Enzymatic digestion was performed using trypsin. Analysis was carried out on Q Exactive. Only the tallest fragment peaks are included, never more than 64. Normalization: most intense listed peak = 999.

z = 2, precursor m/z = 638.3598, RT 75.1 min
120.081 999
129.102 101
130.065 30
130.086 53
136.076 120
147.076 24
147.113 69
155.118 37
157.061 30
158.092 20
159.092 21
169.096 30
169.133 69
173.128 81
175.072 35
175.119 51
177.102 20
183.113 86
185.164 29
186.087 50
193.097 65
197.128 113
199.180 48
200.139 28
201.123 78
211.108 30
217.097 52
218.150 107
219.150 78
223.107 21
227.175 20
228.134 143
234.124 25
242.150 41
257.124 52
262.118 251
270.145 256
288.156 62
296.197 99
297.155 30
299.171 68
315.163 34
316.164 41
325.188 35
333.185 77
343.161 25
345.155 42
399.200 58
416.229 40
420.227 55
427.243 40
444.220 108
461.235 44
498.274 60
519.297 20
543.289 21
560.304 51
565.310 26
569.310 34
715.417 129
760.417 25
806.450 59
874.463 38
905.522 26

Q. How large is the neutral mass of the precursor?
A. 1274.705 Da. Working: subtract the proton mass 1.00728 from the m/z, then multiply by 2.

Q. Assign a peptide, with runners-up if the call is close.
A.
  GGFVTVPVVMAAK - 99%

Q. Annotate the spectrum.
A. y(1) +K = 147.113, y(2) +A = 218.150, y(4) +MA = 420.227, y(5) +V = 519.297, y(7) +PV = 715.417, b(3) +GGF = 262.118, y(1)-H2O = 129.102, y(1)-NH3 = 130.086, y(2)-H2O = 200.139, y(2)-NH3 = 201.123, b(5)-H2O = 444.220, b(6)-H2O = 543.289, a(3) = 234.124, VP-CO internal = 169.133, VP internal = 197.128, VPV internal = 296.197, PVVMA internal = 498.274, PVVMAA internal = 569.310, Imm-F = 120.081

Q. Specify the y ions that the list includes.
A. y1, y2, y4, y5 and y7.

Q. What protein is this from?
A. UDP-N-acetylglucosamine--N-acetylmuramyl-(pentapeptide) pyrophosphoryl-undecaprenol N-acetylglucosamine transferase (murG, A0A0B6AZZ7), residues 101 to 113.